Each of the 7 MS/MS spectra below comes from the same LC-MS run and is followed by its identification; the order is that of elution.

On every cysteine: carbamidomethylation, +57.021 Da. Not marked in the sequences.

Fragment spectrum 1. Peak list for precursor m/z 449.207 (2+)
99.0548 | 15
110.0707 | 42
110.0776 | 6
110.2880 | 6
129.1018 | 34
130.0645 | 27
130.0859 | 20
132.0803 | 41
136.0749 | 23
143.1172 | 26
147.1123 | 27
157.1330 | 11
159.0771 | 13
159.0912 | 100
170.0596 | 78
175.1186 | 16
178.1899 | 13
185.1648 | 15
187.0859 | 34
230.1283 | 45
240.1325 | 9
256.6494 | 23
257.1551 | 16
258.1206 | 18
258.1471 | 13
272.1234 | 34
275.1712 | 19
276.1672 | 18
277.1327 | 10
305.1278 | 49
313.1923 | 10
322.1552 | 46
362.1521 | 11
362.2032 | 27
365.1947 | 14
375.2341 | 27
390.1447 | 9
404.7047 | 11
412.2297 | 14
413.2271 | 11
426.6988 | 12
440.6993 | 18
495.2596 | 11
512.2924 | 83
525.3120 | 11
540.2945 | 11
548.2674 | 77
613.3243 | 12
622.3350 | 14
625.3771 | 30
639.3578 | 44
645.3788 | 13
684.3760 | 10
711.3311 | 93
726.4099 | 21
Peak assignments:
  129.1018 y1-H2O
  130.0859 y1-NH3
  136.0749 immonium Y
  147.1123 y1
  159.0912 immonium W
  258.1471 y2-NH3
  275.1712 y2
  322.1552 a2
  362.2032 y3
  440.6993 parent-NH3++
  548.2674 y5
  711.3311 y6
Assignment: WYGESQK
Probability: 99%
Explained intensity: 35%; Bonds covered: 5 of 6; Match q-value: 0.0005; Protein match: Outer mitochondrial transmembrane helix translocase (ATAD1, Q8NBU5); Organism: Homo sapiens; Measured neutral mass: 896.399 Da; Order not shown by the fragments: G3-E4

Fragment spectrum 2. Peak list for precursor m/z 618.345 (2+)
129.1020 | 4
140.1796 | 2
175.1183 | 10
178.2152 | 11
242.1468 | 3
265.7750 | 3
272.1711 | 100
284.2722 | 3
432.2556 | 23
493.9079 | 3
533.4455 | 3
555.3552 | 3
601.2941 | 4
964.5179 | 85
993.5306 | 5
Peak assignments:
  175.1183 y1
  272.1711 y2
  601.2941 b5
  964.5179 b8
Assignment: ETRVDLHLPR
Probability: 90%
Explained intensity: 76%; Bonds covered: 3 of 9; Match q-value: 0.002; Protein match: Serpin B3 (SERPINB3, P29508); Organism: Homo sapiens; Measured neutral mass: 1234.675 Da; Order not shown by the fragments: E1-D5, L6-L8

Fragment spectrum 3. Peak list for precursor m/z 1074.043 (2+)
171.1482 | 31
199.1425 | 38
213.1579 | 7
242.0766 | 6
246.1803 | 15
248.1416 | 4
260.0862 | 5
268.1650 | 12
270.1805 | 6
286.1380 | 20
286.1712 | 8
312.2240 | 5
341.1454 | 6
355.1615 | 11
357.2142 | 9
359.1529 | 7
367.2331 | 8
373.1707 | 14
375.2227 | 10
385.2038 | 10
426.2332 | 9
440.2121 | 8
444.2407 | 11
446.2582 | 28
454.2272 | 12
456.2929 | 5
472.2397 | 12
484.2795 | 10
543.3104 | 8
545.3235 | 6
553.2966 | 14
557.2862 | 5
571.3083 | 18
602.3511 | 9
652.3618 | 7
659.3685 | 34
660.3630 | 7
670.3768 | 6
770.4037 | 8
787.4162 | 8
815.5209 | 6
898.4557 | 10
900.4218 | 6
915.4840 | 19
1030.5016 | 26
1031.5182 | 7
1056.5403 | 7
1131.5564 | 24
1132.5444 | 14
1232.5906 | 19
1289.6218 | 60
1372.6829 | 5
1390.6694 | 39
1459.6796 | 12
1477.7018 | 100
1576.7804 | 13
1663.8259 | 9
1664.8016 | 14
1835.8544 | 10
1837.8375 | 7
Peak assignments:
  171.1482 a2
  199.1425 b2
  213.1579 int(VL)
  242.0766 int(GDS-H2O)
  246.1803 y2
  260.0862 int(GDS)
  270.1805 int(VLG)
  286.1380 int(LGD)
  312.2240 b3
  357.2142 y3-H2O
  359.1529 int(GDSV)
  373.1707 int(LGDS)
  375.2227 y3
  385.2038 int(VLGD)
  446.2582 y4
  484.2795 b5
  543.3104 a6
  545.3235 y5
  553.2966 b6-H2O
  557.2862 y11-H2O++
  571.3083 b6
  602.3511 y6
  652.3618 b7-H2O
  659.3685 y7
  670.3768 b7
  770.4037 y8-NH3
  787.4162 y8
  898.4557 y9-NH3
  915.4840 b10
  1030.5016 y10
  1131.5564 y11
  1232.5906 b13
  1289.6218 y13
  1372.6829 y14-H2O
  1390.6694 y14
  1459.6796 y15-H2O
  1477.7018 y15
  1576.7804 y16
  1663.8259 y17
  1835.8544 y19
Assignment: VVLGDSVSTGTTDQQGGVAEVK
Probability: 99%
Explained intensity: 80%; Bonds covered: 18 of 21; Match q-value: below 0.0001; Protein match: Guided entry of tail-anchored proteins factor CAMLG (CAMLG, P49069); Organism: Homo sapiens; Measured neutral mass: 2146.071 Da; Order not shown by the fragments: G4-D5, V21-K22

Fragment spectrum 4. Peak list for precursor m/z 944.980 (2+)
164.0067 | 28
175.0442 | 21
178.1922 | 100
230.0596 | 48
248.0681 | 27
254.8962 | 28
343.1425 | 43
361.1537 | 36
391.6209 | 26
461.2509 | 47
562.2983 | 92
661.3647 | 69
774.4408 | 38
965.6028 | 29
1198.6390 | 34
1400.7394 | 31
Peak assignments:
  230.0596 b2-H2O
  248.0681 b2
  343.1425 b3-H2O
  361.1537 b3
  461.2509 y3
  562.2983 y4
  661.3647 y5
  774.4408 y6
  1198.6390 y10-NH3
  1400.7394 y12
Assignment: CSLQNAQEALIVTWQK
Probability: 90%
Explained intensity: 67%; Bonds covered: 7 of 15; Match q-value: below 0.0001; Protein match: OX-2 membrane glycoprotein (CD200, P41217); Organism: Homo sapiens; Measured neutral mass: 1887.945 Da; Order not shown by the fragments: C1-S2, N5-L10, W14-K16

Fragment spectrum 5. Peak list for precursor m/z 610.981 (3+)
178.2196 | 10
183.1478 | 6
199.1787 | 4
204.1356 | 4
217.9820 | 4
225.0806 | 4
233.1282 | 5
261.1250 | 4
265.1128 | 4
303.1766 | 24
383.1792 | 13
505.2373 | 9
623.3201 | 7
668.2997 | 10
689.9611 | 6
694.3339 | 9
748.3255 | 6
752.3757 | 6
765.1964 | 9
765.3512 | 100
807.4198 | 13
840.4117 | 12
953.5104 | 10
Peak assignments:
  233.1282 int(PY-CO)
  261.1250 int(PY)
  303.1766 y2
  383.1792 y6++
  505.2373 y4
  668.2997 y5
  748.3255 y6-NH3
  765.3512 y6
  840.4117 b8
  953.5104 b9
Assignment: GQENQLVALIPYSDQR
Probability: 90%
Explained intensity: 69%; Bonds covered: 6 of 15; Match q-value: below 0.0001; Protein match: Transmembrane protein 106B (TMEM106B, Q9NUM4); Organism: Homo sapiens; Measured neutral mass: 1829.921 Da; Order not shown by the fragments: G1-A8, S13-D14, Q15-R16

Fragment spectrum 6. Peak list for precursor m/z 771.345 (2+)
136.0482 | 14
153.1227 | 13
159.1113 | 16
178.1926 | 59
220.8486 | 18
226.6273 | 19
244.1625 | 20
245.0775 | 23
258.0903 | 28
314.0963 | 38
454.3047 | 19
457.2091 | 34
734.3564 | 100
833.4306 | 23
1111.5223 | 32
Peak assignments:
  245.0775 b2
  314.0963 b3-H2O
  457.2091 int(PMLD)
  734.3564 y6
  833.4306 y7
  1111.5223 y9
Assignment: DESVDYVPMLDMK
Probability: 90%
Explained intensity: 55%; Bonds covered: 4 of 12; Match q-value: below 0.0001; Protein match: Platelet-derived growth factor receptor beta (PDGFRB, P09619); Organism: Homo sapiens; Measured neutral mass: 1540.675 Da; Order not shown by the fragments: D1-E2, S3-V4, D5-Y6, P8-K13

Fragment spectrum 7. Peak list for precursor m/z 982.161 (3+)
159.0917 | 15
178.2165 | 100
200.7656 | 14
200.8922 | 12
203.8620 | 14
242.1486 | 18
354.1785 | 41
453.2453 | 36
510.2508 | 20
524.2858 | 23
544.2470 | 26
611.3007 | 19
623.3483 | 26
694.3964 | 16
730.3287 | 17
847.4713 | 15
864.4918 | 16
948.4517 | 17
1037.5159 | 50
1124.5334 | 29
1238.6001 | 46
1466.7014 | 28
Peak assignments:
  159.0917 immonium W
  242.1486 b2
  354.1785 y6-NH3++
  453.2453 int(PQQV)
  510.2508 y4
  611.3007 y5
  623.3483 int(PQQVAV)
  694.3964 b6
  847.4713 b8-NH3
  864.4918 b8
  1037.5159 y9
  1124.5334 y10
  1238.6001 y11
  1466.7014 y13
Assignment: IQPQQVAVWPTMVDINSPESLTEAYK
Probability: 90%
Explained intensity: 62%; Bonds covered: 9 of 25; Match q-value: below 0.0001; Protein match: Peroxisomal acyl-coenzyme A oxidase 1 (ACOX1, Q15067); Organism: Homo sapiens; Measured neutral mass: 2943.461 Da; Order not shown by the fragments: I1-Q2, P3-V6, A7-V8, W9-V13, D14-I15, P18-L21, E23-K26

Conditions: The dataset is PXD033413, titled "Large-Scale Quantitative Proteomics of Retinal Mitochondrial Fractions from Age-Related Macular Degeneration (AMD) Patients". The biological material was derived from Homo sapiens. RPE pellets freeze/thawed, differential centrifugation to organelle-enriched fraction; surfactant cocktail extraction, precipitation, on-pellet tryptic digestion; nano-LC (65 cm C18, 180 min) Orbitrap Fusion Lumos DDA, HCD, 240k MS1 (IonStar label-free). Recorded for this sample: material: retinal pigment epithelium, organelle-enriched fraction; clinical group: early AMD (Minnesota Grading System stage 2). The protein sample was treated with trypsin for digestion. Instrument used: Orbitrap Fusion Lumos.